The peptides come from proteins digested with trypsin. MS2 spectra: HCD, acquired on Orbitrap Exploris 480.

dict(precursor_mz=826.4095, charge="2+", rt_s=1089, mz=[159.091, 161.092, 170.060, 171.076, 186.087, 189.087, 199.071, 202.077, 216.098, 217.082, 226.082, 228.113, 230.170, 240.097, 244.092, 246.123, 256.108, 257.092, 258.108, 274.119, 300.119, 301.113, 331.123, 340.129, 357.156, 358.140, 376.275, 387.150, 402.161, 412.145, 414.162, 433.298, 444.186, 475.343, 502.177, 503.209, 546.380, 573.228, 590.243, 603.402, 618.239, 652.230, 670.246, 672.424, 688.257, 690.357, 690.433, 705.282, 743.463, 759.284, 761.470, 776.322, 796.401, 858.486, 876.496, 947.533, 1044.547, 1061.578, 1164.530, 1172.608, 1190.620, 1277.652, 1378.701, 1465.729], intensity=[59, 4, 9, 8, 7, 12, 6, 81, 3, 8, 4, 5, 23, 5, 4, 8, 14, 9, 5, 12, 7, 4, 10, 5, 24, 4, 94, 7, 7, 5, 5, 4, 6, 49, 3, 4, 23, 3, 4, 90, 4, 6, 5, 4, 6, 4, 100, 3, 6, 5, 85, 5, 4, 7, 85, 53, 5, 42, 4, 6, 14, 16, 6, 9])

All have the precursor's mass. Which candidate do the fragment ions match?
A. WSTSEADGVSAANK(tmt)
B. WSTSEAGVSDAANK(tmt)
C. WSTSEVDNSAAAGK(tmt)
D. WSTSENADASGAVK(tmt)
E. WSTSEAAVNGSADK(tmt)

D - WSTSENADASGAVK(tmt). Count the b and y ions that match: 7 for A, 7 for B, 8 for C, 16 for D and 7 for E.

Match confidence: 99%
Ions assigned: 159.091: immonium W | 161.092: int ST-CO | 171.076: int ST-H2O | 186.087: int NA | 189.087: int ST | 199.071: int SE-H2O | 216.098: int ASG | 217.082: int SE | 226.082: int EN-H2O | 230.170: whole tag | 244.092: int EN | 246.123: a2 | 256.108: b2-H2O | 258.108: int ADA | 274.119: b2 | 301.113: int NAD | 331.123: int SEN | 357.156: b3-H2O | 376.275: y1 | 402.161: int SENA | 444.186: b4-H2O | 475.343: y2 | 546.380: y3 | 573.228: b5-H2O | 603.402: y4 | 672.424: y5-H2O | 688.257: b6-NH3 | 690.433: y5 | 705.282: b6 | 743.463: y6-H2O | 761.470: y6 | 776.322: b7 | 858.486: y7-H2O | 876.496: y7 | 947.533: y8 | 1044.547: y9-NH3 | 1061.578: y9 | 1172.608: y10-H2O | 1190.620: y10 | 1277.652: y11 | 1378.701: y12 | 1465.729: y13